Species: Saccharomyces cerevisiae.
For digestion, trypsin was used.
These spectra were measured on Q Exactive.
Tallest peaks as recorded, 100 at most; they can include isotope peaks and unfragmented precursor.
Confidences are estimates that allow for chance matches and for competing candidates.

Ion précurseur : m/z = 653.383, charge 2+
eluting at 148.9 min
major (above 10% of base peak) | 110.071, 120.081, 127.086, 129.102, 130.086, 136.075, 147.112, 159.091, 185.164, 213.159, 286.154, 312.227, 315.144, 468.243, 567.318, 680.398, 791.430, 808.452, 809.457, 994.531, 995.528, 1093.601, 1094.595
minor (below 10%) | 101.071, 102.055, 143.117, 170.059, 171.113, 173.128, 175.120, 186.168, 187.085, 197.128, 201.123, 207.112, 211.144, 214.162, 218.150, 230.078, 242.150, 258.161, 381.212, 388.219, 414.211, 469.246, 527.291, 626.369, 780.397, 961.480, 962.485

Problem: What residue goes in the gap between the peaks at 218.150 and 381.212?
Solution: Between the peaks lies a gap of 163.062, matching tyrosine (Y), for which the residue mass is 163.063.

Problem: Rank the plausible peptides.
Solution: LVVWQLVSYAK
Estimated probability: 99%

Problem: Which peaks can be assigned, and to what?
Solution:
* 101.071 = imm(Q)
* 129.102 = y1-H2O
* 130.086 = y1-NH3
* 136.075 = imm(Y)
* 147.112 = y1
* 159.091 = imm(W)
* 185.164 = a2
* 186.168 = a2 iso1
* 201.123 = y2-NH3
* 213.159 = b2
* 214.162 = b2 iso1
* 218.150 = y2
* 242.150 = int QL
* 258.161 = int VW-CO
* 286.154 = int VW
* 312.227 = b3
* 315.144 = int WQ
* 381.212 = y3
* 414.211 = int VWQ
* 468.243 = y4
* 469.246 = y4 iso1
* 567.318 = y5
* 626.369 = b5
* 680.398 = y6
* 791.430 = y7-NH3
* 808.452 = y7
* 809.457 = y7 iso1
* 994.531 = y8
* 995.528 = y8 iso1
* 1093.601 = y9
* 1094.595 = y9 iso1

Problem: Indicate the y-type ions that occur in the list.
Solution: y1, y2, y3, y4, y5, y6, y7, y8 and y9.

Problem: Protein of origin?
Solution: Probable GTPase-activating protein GYL1 (GYL1, Q04322), residues 304 to 314.